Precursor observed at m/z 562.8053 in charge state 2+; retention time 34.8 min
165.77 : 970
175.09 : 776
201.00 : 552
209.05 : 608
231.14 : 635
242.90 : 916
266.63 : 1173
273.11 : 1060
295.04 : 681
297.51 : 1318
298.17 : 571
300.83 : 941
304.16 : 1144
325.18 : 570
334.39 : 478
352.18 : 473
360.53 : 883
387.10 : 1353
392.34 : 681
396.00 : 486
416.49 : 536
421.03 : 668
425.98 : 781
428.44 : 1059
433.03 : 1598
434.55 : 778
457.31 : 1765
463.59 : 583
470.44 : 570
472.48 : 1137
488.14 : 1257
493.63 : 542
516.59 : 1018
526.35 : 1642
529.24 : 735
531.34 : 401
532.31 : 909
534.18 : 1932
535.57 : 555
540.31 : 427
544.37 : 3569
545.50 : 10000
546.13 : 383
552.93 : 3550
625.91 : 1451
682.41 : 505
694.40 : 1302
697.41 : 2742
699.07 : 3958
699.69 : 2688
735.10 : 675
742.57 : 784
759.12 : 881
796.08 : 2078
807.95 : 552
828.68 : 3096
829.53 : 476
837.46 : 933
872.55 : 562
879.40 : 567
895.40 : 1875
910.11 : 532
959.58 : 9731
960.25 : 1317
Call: KTVVTGIEMF (high)
Elemental formula: C51H85N11O15S
Intensity explained: 26%
Backbone bonds with an ion: 6 of 9
Neutral mass: 1123.596 Da
Cleavage: one end was not made by the enzyme
Order not shown by the fragments: K1-T2, G6-I7
Annotated peaks:
165.77 : 970 "n/a"
175.09 : 776 "n/a"
201.00 : 552 "n/a"
209.05 : 608 "n/a"
231.14 : 635 "n/a"
242.90 : 916 "n/a"
266.63 : 1173 "n/a"
273.11 : 1060 "n/a"
295.04 : 681 "n/a"
297.51 : 1318 "n/a"
298.17 : 571 "n/a"
300.83 : 941 "n/a"
304.16 : 1144 "n/a"
325.18 : 570 "n/a"
334.39 : 478 "n/a"
352.18 : 473 "n/a"
360.53 : 883 "n/a"
387.10 : 1353 "n/a"
392.34 : 681 "n/a"
396.00 : 486 "n/a"
416.49 : 536 "n/a"
421.03 : 668 "n/a"
425.98 : 781 "n/a"
428.44 : 1059 "b4"
433.03 : 1598 "n/a"
434.55 : 778 "n/a"
457.31 : 1765 "n/a"
463.59 : 583 "n/a"
470.44 : 570 "n/a"
472.48 : 1137 "n/a"
488.14 : 1257 "n/a"
493.63 : 542 "n/a"
516.59 : 1018 "n/a"
526.35 : 1642 "n/a"
529.24 : 735 "b5"
531.34 : 401 "n/a"
532.31 : 909 "n/a"
534.18 : 1932 "n/a"
535.57 : 555 "n/a"
540.31 : 427 "n/a"
544.37 : 3569 "n/a"
545.50 : 10000 "n/a"
546.13 : 383 "n/a"
552.93 : 3550 "n/a"
625.91 : 1451 "n/a"
682.41 : 505 "b7-NH3"
694.40 : 1302 "n/a"
697.41 : 2742 "y6"
699.07 : 3958 "n/a"
699.69 : 2688 "b7"
735.10 : 675 "n/a"
742.57 : 784 "n/a"
759.12 : 881 "n/a"
796.08 : 2078 "n/a"
807.95 : 552 "n/a"
828.68 : 3096 "b8"
829.53 : 476 "b8 iso1"
837.46 : 933 "n/a"
872.55 : 562 "n/a"
879.40 : 567 "n/a"
895.40 : 1875 "y8"
910.11 : 532 "n/a"
959.58 : 9731 "b9"
960.25 : 1317 "n/a"

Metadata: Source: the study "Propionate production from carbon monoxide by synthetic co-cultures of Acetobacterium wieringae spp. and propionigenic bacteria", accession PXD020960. Species listed for the study: Acetobacterium wieringae and Anaerotignum neopropionicum DSM 3847. The sample: strain: Acetobacterium wieringae strain JM + Anaerotignum neopropionicum DSM 3847; material: cell pellet; treatment: carbon monoxide with 20 mM acetate; medium: basal medium with 1 mM formate, 0.1 g/L yeast extract, 20 mM acetate, CO/N2/CO2 (50:30:20) headspace; time: day 4; extract: SDS lysate, in-gel trypsin digest; fraction: gel slice 2. Cleavage enzyme: trypsin. Run on LTQ Orbitrap, fragmented with CID. Fragment tolerance: 0.5 m/z.